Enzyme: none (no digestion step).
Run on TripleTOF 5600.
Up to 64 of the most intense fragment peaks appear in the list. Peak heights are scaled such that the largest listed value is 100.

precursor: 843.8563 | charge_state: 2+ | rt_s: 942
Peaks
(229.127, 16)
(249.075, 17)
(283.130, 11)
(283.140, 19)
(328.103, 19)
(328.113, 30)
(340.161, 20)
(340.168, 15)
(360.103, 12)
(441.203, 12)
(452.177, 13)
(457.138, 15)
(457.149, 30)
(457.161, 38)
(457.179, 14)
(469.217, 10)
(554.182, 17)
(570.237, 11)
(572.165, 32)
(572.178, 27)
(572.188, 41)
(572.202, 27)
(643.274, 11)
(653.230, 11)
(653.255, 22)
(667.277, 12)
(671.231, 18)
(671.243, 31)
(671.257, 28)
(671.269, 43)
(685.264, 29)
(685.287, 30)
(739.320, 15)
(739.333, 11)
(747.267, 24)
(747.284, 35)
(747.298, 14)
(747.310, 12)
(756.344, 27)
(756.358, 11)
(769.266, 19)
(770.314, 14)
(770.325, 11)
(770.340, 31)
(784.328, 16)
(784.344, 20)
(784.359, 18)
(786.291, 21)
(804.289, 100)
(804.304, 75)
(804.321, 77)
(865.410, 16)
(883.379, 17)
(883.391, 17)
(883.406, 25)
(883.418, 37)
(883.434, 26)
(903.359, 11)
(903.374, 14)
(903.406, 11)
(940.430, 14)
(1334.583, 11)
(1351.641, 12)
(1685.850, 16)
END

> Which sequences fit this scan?
LPDDEDVVGPGQESDD
Confidence in the match: 99%
Could also be: nothing close

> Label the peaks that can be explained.
m/z 249.075: y2
m/z 283.140: internal PGQ
m/z 328.113: internal PDD
m/z 340.161: internal GPGQ
m/z 360.103: internal DDE
m/z 441.203: b4
m/z 457.161: internal PDDE
m/z 570.237: b5
m/z 572.188: internal PDDED
m/z 667.277: b6-18
m/z 671.257: internal PDDEDV
m/z 685.264: b6
m/z 747.284: y7
m/z 756.344: a7
m/z 784.328: b7
m/z 786.291: y8-18
m/z 804.304: y8
m/z 865.410: b8-18
m/z 883.406: b8
m/z 903.374: y9
m/z 940.430: b9
m/z 1334.583: b13-17
m/z 1351.641: b13

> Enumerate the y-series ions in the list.
y2, y7, y8 and y9.

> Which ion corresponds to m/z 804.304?
m/z 804.304 is y8: the last 8 residues (GPGQESDD), charge 1+.

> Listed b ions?
b4, b5, b6, b7, b8, b9 and b13.

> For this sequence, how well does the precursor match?
The calculated m/z is 843.8525, so the error is +4.5 ppm.